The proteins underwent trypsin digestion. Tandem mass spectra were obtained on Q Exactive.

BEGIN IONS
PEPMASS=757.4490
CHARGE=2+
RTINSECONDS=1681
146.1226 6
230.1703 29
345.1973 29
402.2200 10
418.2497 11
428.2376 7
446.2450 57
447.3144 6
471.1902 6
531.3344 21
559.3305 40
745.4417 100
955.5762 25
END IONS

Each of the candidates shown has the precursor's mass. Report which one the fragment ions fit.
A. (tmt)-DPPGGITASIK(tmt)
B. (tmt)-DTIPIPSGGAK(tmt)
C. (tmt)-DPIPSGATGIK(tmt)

B: (tmt)-DTIPIPSGGAK(tmt). Count the b and y ions that match: 1 for A, 6 for B and 1 for C.

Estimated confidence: 99%
Identified fragments: {"447.3144": "y2", "745.4417": "y6", "955.5762": "y8", "345.1973": "b1", "446.2450": "b2", "559.3305": "b3", "428.2376": "b2-H2O", "418.2497": "a2", "531.3344": "a3", "230.1703": "intact tag"}